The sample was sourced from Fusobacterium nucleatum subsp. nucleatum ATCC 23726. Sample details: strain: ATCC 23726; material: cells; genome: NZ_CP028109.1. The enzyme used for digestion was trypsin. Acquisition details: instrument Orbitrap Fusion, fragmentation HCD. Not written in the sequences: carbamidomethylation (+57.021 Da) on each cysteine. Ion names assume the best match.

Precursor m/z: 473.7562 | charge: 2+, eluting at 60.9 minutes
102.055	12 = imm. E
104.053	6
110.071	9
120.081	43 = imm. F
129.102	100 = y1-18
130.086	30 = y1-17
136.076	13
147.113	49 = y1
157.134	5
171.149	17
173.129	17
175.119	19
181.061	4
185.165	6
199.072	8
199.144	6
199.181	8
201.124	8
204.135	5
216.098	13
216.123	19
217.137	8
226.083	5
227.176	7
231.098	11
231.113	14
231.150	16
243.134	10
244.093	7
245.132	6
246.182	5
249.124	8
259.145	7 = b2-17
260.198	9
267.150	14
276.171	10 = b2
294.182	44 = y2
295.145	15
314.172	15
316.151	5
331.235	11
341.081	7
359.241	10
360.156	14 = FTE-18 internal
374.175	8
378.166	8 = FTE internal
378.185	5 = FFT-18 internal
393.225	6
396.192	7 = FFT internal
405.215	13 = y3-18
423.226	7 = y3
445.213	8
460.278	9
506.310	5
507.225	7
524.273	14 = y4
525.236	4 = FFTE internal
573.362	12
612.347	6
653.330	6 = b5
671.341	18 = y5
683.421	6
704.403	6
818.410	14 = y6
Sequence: KFFTEFK (99%)
Modified residues: none; Formula: C48H67N9O11; Cleavages seen: 6 of 6; Protein: Polysaccharide deacetylase (HMPREF0397_1955, D5RFH0); Residues: 148-154; Species: Fusobacterium nucleatum